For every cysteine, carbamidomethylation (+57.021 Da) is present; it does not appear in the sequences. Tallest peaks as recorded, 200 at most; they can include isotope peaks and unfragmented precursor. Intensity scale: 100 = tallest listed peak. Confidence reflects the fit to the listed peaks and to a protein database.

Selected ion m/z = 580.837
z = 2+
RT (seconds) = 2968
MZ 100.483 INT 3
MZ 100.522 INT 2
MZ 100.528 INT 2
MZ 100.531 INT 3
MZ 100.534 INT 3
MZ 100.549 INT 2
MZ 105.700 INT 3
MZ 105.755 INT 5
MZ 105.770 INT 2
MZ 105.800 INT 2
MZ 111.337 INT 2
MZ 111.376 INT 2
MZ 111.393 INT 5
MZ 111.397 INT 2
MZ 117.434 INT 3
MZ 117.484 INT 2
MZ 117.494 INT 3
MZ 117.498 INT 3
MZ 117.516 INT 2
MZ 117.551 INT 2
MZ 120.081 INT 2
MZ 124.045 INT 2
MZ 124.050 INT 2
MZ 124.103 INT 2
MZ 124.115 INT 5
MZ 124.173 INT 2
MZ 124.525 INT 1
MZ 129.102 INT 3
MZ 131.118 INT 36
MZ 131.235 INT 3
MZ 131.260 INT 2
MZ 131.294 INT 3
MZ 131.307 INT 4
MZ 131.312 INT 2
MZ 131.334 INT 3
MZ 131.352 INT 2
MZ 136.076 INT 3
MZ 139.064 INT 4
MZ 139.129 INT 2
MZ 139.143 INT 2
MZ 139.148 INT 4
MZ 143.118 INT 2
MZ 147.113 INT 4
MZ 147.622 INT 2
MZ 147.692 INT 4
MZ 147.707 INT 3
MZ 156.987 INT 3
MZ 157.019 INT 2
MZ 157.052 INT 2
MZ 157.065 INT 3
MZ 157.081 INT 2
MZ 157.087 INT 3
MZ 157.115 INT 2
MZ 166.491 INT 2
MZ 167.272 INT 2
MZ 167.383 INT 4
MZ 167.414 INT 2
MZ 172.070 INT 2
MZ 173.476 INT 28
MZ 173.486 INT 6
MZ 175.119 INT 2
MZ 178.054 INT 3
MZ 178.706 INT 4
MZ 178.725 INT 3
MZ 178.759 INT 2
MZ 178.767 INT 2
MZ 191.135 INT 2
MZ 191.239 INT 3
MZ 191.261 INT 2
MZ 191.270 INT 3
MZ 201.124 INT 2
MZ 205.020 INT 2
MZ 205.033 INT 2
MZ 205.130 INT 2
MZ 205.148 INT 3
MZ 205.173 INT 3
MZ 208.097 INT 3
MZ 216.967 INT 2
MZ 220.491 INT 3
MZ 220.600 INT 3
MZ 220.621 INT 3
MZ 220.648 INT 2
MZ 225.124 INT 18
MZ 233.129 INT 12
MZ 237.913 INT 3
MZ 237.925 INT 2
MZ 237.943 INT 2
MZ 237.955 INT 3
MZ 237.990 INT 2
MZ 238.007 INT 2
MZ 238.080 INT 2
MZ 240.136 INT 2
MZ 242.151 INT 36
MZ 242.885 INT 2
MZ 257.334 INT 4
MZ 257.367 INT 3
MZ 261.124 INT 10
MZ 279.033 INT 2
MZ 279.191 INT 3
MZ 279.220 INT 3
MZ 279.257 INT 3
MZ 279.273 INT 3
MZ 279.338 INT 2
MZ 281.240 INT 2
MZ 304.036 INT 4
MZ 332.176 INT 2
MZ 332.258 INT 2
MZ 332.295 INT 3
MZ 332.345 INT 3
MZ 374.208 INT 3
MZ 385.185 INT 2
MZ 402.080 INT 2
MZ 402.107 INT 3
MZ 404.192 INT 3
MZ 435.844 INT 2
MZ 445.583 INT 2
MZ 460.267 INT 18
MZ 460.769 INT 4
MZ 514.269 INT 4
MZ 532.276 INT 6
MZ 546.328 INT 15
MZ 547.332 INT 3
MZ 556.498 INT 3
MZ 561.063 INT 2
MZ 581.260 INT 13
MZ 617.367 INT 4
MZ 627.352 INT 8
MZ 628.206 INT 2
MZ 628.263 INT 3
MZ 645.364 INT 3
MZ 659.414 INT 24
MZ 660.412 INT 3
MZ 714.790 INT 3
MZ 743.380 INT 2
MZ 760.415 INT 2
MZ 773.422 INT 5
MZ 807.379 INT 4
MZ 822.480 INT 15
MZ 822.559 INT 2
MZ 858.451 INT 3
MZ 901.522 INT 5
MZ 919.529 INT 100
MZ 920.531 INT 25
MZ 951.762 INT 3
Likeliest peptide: LQPYLGTLQK (confident)
Mods: none; Share of listed intensity explained: 44%; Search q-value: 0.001; Source protein: Nif-specific regulatory protein (nifA-1, Q72AP3); Taxon: Nitratidesulfovibrio vulgaris; Residues the ladder does not order: L1-Q2, G6-T7, L8-Q9
Assigned peaks: 129.102 (y1-H2O), 136.076 (imm(Y)), 147.113 (y1), 225.124 (b2-NH3), 233.129 (int. PY-CO), 242.151 (b2), 261.124 (int. PY), 374.208 (int. PYL), 460.267 (y8^2), 460.769 (y8^2 13C), 532.276 (int. PYLGT), 546.328 (y5), 547.332 (y5 13C), 645.364 (int. PYLGTL), 659.414 (y6), 660.412 (y6 13C), 773.422 (b7), 822.480 (y7), 901.522 (y8-H2O), 919.529 (y8), 920.531 (y8 13C)

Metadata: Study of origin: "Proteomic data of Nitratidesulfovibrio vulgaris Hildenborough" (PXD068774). Sample from Nitratidesulfovibrio vulgaris str. Hildenborough. Digestion was done with trypsin. The spectra come from Orbitrap Fusion, and fragmentation was by HCD.